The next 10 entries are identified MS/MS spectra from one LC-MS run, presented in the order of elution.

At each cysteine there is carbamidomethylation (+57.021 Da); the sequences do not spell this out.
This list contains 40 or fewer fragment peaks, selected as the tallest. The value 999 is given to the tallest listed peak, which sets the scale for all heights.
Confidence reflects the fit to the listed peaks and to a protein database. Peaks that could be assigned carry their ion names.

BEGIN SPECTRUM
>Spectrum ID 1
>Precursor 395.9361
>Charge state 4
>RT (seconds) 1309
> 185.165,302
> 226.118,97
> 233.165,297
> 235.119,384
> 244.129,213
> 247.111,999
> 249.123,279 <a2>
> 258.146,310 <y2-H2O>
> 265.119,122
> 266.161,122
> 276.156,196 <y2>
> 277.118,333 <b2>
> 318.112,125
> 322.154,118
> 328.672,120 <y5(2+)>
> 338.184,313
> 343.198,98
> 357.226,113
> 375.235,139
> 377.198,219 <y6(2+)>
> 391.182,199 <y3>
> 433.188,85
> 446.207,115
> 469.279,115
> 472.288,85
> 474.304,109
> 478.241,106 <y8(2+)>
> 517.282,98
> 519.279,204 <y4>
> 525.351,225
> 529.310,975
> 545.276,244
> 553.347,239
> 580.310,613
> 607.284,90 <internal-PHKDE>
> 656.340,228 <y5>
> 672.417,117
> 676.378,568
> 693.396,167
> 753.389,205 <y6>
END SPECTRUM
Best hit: FEYWAMPHKDEK
Match probability: 99%
Theoretical neutral mass: 1579.7129 Da
Further peaks fit a co-eluting peptide: IFGPVTR (2+, m/z 395.23): y3 at 375.235, y4 at 472.288, y5 at 529.310, y6 at 676.378

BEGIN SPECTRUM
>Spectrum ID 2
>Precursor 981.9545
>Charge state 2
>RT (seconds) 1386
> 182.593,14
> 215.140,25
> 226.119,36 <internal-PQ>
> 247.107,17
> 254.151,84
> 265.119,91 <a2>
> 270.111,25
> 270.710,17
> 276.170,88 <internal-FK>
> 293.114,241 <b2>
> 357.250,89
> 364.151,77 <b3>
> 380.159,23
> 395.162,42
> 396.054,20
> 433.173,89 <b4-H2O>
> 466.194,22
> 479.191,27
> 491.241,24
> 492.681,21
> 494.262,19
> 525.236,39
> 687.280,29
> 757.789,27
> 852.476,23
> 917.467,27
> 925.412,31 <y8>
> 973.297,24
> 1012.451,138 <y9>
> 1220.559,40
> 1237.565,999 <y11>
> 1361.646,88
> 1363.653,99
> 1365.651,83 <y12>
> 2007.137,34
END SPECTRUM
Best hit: YEASFKPQSGGMEQTFR
Match probability: 90%
Theoretical neutral mass: 1961.8942 Da

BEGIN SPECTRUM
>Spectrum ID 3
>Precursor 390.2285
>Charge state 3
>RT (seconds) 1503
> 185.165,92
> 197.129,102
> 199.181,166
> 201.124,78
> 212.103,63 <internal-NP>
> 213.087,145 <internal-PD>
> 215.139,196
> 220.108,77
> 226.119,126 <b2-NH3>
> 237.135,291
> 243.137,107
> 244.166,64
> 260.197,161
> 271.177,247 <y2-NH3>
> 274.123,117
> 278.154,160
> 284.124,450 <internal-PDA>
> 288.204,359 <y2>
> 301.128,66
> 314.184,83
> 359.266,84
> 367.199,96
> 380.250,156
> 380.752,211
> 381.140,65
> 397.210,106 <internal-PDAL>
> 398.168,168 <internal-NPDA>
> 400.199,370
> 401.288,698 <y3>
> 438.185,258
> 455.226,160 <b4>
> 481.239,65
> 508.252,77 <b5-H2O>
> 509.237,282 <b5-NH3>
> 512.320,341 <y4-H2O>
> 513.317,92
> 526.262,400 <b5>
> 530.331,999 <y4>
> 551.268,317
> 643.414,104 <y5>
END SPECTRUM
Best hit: KNPDALELIR
Match probability: 99%
Theoretical neutral mass: 1167.6612 Da

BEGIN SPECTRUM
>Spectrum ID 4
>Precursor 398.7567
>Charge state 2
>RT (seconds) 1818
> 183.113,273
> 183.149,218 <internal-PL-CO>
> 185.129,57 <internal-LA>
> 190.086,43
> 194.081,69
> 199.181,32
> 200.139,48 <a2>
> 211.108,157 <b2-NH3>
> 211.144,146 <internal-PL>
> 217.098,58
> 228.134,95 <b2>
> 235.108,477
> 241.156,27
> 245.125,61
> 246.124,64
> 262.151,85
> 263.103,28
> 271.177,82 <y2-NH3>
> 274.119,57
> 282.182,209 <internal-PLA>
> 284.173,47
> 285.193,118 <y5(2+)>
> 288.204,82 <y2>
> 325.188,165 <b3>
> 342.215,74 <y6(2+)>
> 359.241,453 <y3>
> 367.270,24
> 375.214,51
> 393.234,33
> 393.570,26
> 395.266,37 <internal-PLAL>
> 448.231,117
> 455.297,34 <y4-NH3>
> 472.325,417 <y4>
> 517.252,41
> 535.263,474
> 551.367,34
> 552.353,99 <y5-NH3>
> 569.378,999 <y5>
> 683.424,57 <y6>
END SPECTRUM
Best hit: LNPLALR
Match probability: 99%
Theoretical neutral mass: 795.4967 Da

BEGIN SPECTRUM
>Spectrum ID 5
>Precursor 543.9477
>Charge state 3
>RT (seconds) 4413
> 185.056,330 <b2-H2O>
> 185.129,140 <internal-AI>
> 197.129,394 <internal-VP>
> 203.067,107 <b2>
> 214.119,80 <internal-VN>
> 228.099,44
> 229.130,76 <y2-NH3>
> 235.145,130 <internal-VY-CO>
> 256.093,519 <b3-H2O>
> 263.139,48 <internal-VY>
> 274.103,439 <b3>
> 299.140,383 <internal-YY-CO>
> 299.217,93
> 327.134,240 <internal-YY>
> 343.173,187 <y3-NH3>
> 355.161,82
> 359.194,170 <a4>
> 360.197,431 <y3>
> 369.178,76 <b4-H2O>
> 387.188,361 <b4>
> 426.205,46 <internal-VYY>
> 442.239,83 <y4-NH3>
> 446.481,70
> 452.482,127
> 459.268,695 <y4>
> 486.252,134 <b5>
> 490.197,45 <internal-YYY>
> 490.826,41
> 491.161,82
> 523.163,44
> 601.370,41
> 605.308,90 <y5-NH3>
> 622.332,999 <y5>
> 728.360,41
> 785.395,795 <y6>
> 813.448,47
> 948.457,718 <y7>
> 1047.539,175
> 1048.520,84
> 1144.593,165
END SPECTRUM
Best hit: DSAIVPVYYYVNAR
Match probability: 99%
Theoretical neutral mass: 1628.8199 Da

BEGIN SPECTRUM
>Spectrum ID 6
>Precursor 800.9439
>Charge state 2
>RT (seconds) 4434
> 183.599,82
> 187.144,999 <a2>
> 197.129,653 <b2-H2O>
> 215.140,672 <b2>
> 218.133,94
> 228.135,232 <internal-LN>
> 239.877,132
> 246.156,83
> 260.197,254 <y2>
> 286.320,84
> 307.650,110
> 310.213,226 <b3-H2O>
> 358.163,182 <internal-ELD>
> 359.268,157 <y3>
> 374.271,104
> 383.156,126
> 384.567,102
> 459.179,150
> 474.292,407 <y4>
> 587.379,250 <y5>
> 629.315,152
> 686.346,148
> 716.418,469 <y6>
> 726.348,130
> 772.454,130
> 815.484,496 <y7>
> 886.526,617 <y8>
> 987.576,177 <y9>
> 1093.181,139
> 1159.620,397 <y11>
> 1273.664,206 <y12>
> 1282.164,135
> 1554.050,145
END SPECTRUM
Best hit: LTLNGDTAVELDVLK
Match probability: 99%
Theoretical neutral mass: 1599.8720 Da

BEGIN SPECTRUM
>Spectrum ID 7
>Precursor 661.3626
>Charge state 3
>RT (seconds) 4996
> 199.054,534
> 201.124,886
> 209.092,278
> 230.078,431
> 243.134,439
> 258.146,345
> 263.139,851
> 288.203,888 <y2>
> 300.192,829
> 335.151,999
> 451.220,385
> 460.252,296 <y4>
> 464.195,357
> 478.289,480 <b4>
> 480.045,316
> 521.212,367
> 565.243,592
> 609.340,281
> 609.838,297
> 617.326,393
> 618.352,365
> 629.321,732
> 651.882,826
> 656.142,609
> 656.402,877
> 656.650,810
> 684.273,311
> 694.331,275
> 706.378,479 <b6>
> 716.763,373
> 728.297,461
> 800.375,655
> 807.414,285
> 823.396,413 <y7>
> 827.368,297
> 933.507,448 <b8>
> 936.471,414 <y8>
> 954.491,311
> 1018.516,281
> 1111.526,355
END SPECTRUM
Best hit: RHALPMINILTFDGDIR
Match probability: 90%
Theoretical neutral mass: 1981.0568 Da

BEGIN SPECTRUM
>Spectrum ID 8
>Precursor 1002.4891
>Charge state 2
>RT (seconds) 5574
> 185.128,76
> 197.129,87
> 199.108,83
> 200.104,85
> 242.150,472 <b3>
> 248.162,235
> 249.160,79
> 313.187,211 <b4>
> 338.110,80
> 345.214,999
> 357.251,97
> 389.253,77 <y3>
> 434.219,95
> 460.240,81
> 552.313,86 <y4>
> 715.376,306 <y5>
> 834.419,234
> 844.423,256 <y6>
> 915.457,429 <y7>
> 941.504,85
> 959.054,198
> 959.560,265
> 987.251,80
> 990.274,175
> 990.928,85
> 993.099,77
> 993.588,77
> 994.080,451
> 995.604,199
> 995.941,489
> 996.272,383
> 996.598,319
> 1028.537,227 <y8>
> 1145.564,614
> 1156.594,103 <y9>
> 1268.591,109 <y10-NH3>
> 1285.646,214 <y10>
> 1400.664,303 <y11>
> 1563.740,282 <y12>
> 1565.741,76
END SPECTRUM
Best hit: GALAQYDEQLAEYYLTR
Match probability: 99%
Theoretical neutral mass: 2002.9636 Da

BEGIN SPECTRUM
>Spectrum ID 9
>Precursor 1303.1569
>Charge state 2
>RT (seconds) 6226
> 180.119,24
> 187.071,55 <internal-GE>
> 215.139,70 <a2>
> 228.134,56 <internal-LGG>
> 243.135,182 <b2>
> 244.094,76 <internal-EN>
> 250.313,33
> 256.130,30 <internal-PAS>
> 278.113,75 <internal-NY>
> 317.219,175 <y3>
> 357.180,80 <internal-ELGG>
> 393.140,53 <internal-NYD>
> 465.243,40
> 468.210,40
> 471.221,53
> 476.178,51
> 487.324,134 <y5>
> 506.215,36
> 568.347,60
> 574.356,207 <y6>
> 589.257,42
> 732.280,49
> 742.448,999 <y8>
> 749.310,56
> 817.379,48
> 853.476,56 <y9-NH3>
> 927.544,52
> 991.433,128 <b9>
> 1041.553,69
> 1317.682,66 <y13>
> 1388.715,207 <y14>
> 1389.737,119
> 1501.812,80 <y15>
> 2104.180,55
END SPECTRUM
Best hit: IELGGENYDIIAEFNGQPASGLGIK
Match probability: 90%
Theoretical neutral mass: 2604.3071 Da

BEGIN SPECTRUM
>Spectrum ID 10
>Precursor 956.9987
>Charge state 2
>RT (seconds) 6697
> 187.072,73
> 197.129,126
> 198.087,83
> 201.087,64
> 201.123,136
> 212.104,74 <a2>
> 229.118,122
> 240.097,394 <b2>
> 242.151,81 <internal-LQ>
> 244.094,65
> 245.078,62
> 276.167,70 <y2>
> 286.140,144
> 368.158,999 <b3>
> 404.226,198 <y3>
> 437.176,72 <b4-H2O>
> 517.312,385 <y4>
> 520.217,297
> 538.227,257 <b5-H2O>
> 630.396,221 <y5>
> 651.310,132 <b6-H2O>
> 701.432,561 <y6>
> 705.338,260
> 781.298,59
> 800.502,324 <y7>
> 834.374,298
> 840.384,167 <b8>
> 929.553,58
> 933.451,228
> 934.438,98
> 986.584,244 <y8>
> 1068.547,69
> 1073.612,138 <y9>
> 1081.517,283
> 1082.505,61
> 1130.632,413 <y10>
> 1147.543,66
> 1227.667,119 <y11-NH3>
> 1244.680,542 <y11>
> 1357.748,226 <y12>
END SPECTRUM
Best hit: [Gln->pyro-Glu]-QQQSTLNGSWVALLQTR
Match probability: 99%
Theoretical neutral mass: 1911.9803 Da

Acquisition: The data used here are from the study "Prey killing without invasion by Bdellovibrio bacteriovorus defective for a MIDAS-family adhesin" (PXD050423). Proteomics of empty E. coli prey bdelloplasts left after predation by a Bdellovibrio bacteriovorus mutant lacking the MIDAS adhesin gene bd0875. The aim was to show that predator proteins secreted during failed invasion remain in the dead prey. A single enriched sample was analysed. Peptides were generated by digestion with trypsin. The mass spectrometer used was Q Exactive, with HCD as the fragmentation method.